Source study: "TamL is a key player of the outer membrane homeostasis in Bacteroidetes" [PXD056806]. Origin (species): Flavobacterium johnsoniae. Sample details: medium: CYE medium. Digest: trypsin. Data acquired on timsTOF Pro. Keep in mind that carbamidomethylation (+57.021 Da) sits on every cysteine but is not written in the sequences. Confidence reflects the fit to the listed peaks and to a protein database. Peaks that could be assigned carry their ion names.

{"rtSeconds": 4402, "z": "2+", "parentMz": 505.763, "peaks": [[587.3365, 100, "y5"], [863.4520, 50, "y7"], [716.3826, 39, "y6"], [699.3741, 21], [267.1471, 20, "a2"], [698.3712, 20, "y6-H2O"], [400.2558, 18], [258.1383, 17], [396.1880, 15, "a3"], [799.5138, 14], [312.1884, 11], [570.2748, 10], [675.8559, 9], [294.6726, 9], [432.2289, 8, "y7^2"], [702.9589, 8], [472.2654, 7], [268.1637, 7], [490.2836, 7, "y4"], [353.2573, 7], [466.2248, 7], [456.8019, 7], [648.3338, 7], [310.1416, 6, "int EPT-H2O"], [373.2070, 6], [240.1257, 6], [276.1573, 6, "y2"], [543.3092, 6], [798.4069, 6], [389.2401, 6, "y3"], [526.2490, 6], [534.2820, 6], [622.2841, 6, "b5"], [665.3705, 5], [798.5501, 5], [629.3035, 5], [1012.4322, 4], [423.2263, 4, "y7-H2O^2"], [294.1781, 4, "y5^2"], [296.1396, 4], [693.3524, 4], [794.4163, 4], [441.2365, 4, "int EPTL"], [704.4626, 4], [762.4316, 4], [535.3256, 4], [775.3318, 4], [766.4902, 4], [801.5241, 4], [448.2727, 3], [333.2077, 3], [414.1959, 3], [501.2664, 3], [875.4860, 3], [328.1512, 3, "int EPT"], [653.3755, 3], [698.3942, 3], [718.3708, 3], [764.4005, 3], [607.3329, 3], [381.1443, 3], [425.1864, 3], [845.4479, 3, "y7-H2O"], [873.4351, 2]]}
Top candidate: FFEPTLEK
Estimated confidence: 99%
Modifications: none; Chemical formula: C49H71N9O14; Protein match: Membrane protein insertase YidC (yidC, A5FHA5); Location: 163-170; Taxon: Flavobacterium johnsoniae; Measured neutral mass: 1009.511 Da; Termini: one end was not made by the enzyme